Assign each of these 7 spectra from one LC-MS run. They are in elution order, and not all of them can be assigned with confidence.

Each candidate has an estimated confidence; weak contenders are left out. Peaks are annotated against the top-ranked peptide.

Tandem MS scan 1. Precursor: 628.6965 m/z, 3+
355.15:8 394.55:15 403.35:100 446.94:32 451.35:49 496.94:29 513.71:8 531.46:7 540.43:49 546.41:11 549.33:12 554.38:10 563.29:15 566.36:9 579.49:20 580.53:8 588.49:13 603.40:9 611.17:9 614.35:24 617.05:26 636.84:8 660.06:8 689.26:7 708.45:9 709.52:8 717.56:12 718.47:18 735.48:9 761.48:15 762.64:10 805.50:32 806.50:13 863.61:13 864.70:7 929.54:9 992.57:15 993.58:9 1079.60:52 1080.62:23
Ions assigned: y1 = 451.35; y2 = 579.49; y3 = 708.45; y4 = 805.50; y4(2+) = 403.35; y5(2+) = 446.94; b3 = 588.49; b4 = 735.48; b5 = 863.61; b6 = 992.57; b6(2+) = 496.94; b7 = 1079.60; b7(2+) = 540.43; y7-H2O(2+) = 566.36; b7-H2O(2+) = 531.46; b10(2+) or b4-H2O = 717.56; y2 M+1 = 580.53; y4 M+1 = 806.50; b5 M+1 = 864.70; b6 M+1 = 993.58; b7 M+1 = 1080.62
Peptide candidates:
- [+304.2071]-GLLFQESPEQK[+304.2071] 99%
Modified residues: a TMTpro tag on the N-terminus and a TMTpro tag on K11
Cleavages seen: 8 of 10

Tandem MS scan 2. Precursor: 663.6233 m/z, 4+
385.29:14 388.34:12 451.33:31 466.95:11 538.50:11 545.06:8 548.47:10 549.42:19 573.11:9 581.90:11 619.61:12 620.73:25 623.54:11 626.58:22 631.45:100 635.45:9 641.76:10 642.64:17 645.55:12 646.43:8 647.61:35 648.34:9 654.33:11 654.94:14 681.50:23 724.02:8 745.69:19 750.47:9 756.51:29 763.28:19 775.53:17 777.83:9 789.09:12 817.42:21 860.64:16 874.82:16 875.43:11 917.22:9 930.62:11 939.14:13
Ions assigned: y3 = 385.29; y5(2+) = 466.95; y9(2+) = 681.50; y10(2+) = 745.69; y11(2+) = 789.09; y14(2+) = 939.14; b2 = 549.42; b4 = 775.53; b13(2+) = 860.64; y12(2+) or y4 = 817.42
Peptide candidates:
- [+304.2071]-MILIQDGSQN[+0.9840]TNVDK[+304.2071]PLR 65%
- [+304.2071]-MILIQDGSQNTN[+0.9840]VDK[+304.2071]PLR 15%
- [+304.2071]-MILIQDGSQ[+0.9840]NTNVDK[+304.2071]PLR 10%

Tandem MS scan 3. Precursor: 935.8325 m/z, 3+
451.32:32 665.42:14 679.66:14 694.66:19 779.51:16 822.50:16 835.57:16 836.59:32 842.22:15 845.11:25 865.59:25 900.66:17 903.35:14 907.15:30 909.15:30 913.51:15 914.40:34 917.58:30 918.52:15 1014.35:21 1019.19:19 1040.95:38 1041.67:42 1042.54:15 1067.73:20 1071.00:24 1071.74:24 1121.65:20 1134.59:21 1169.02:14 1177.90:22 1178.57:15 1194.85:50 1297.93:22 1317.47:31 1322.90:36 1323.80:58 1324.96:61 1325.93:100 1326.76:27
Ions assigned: y1 = 451.32; y3 = 665.42; y4 = 779.51; y11(2+) = 836.59; y18(2+) = 1194.85; b5 = 835.57; b8 = 1134.59; b12(2+) = 842.22; b13(2+) = 907.15; b15(2+) = 1014.35; b16(2+) = 1071.00; b17(2+) = 1121.65; b18(2+) = 1177.90; b18-H2O(2+) = 1169.02
Peptide candidates:
- [+304.2071]-IAC[+57.0215]VSPSDRDFMETLNTLK[+304.2071] 99%
Modified residues: a TMTpro tag on the N-terminus, carbamidomethylation on C3 and a TMTpro tag on K19
Cleavages seen: 9 of 18

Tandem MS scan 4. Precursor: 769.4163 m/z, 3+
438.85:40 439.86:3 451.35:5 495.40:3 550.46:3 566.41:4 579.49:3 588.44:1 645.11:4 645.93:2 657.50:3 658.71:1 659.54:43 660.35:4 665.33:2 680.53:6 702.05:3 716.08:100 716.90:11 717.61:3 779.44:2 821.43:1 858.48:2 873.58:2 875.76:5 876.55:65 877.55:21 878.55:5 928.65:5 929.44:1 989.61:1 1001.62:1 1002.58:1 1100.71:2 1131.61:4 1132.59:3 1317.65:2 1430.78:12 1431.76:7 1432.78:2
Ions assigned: y1 = 451.35; y2 = 550.46; y5 = 876.55; y5(2+) = 438.85; y6 = 989.61; y6(2+) = 495.40; b6 = 1002.58; b7 = 1131.61; b7(2+) = 566.41; b8 = 1317.65; b8(2+) = 659.54; b9 = 1430.78; b9(2+) = 716.08; b13(2+) = 928.65; y5-H2O = 858.48; y7-H2O(2+) = 579.49; y5 M+1 = 877.55; b7 M+1 = 1132.59; b9 M+1 = 1431.76
Peptide candidates:
- [+304.2071]-NSSYFVEWIPNN[+0.9840]VK[+304.2071] 90%
- [+304.2071]-NSSYFVEWIPN[+0.9840]NVK[+304.2071] 5%
Modified residues: a TMTpro tag on the N-terminus, deamidation on N12 and a TMTpro tag on K14
Cleavages seen: 6 of 13

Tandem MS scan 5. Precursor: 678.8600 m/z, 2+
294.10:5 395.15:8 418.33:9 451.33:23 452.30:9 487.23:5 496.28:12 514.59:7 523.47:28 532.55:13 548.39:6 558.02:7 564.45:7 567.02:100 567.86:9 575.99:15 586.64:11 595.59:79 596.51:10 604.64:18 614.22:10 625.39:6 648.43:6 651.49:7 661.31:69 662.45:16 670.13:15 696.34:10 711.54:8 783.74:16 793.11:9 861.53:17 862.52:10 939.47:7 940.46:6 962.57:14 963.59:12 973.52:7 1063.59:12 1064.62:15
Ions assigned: y3 = 294.10; y4 = 395.15; y5 = 496.28; y7 = 696.34; y9 = 939.47; b1 = 418.33; b3 = 661.31; b5 = 861.53; b6 = 962.57; b7 = 1063.59; parent-H2O(2+) = 670.13; b3 M+1 = 662.45; b5 M+1 = 862.52
Peptide candidates:
- [+304.2071]-IGWSLTTSGM 98%
Modified residues: a TMTpro tag on the N-terminus
Cleavages seen: 5 of 9

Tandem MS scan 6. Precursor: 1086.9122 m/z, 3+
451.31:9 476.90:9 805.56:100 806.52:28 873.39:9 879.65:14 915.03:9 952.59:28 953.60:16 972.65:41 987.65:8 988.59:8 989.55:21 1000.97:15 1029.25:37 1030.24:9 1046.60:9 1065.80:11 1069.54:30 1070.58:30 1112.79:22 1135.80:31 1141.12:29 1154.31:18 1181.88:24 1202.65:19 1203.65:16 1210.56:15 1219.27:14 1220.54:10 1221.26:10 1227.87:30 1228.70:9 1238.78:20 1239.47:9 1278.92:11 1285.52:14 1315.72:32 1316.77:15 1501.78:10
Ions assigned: y1 = 451.31; y5 = 805.56; y6 = 952.59; y6(2+) = 476.90; y7 = 1065.80; y8 = 1228.70; y14(2+) = 879.65; y15(2+) = 915.03; y16(2+) = 972.65; y17(2+) = 1029.25; y20(2+) = 1135.80; y22(2+) = 1220.54; y23(2+) = 1285.52; b9 = 989.55; b10 = 1046.60; b12 = 1202.65; b13 = 1315.72; b15 = 1501.78; b18(2+) = 873.39; b20(2+) = 987.65; b23(2+) = 1154.31; b24(2+) = 1227.87; y18-H2O(2+) = 1069.54; y5 M+1 = 806.52; y6 M+1 = 953.60; b12 M+1 = 1203.65; b13 M+1 = 1316.77
Peptide candidates:
- YLQTALEGLGGVIDAGGETQGYLFPSGLK[+304.2071] 90%
Modified residues: a TMTpro tag on K29
Cleavages seen: 15 of 28

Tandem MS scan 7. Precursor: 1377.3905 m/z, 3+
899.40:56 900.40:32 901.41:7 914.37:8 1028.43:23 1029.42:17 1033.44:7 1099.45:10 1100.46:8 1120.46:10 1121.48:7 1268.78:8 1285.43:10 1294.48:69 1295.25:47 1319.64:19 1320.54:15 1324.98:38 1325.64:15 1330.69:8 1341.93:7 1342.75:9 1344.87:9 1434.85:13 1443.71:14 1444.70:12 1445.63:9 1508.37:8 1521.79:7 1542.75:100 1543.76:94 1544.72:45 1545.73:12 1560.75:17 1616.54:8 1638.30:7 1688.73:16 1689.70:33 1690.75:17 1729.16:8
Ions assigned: y9 = 899.40; y10 = 1028.43; y11 = 1099.45; y13 = 1319.64; y15 = 1560.75; y25(2+) = 1294.48; b7 = 1033.44; b8 = 1120.46; b10 = 1330.69; b11 = 1443.71; b12 = 1542.75; b23(2+) = 1341.93; b30(2+) = 1729.16; y9 M+1 = 900.40; y11 M+1 = 1100.46; b8 M+1 = 1121.48; y13 M+1 = 1320.54; b11 M+1 = 1444.70; b12 M+1 = 1543.76
Peptide candidates:
- [+304.2071]-TEPLC[+57.0215]GASPLLVPGDPYSVVVLLQGYAEPEGVGDAVR as its M+1 isotope 90%
Modified residues: a TMTpro tag on the N-terminus and carbamidomethylation on C5
Cleavages seen: 12 of 36

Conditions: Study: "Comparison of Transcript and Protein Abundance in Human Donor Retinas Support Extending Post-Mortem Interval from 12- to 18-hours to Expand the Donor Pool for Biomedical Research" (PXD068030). The biological material was derived from Homo sapiens. Sample conditions: material: retina (macular punch inferior to fovea); mixed in multiplex: post-mortem interval 12 h and 18 h, 7 donors; fraction: high pH fraction 30% acetonitrile. Proteolytic enzyme: trypsin. Note that the data were acquired on Orbitrap Eclipse with CID fragmentation. Fragment masses are of low resolution, good to about 0.5 m/z.